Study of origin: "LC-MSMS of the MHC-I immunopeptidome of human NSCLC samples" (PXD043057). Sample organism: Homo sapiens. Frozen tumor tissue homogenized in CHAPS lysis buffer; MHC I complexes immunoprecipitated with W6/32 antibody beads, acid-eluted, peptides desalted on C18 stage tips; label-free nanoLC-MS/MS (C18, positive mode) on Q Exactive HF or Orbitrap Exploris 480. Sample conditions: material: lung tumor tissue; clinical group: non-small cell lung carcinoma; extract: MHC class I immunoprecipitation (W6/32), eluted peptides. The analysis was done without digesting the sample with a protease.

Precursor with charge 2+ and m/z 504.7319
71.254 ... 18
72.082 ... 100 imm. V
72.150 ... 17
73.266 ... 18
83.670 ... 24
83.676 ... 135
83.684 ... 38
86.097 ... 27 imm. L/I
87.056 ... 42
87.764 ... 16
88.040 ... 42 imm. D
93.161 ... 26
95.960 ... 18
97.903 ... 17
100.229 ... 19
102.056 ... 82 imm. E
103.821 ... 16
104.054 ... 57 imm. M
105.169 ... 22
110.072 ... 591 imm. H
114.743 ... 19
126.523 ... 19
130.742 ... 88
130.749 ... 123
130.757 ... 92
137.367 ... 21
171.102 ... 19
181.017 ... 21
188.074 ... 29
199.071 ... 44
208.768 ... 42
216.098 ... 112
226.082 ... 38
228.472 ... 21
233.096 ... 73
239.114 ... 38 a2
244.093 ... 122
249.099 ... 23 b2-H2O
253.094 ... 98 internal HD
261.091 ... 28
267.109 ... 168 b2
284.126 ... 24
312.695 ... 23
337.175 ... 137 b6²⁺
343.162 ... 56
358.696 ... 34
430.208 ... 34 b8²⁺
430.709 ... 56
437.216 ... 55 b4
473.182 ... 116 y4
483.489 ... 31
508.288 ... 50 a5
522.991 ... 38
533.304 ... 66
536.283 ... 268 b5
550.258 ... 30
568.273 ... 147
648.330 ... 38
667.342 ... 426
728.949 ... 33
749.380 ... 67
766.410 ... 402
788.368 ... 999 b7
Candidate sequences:
1) HEGIVHDAM: secure
PTMs: none
Molecular formula: C42H65N13O14S
Calculated monoisotopic mass: 1007.4495 Da
Precursor error: -0.2 ppm
Bonds covered: 6 of 8
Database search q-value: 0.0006
Order not shown by the fragments: H1-E2, G3-I4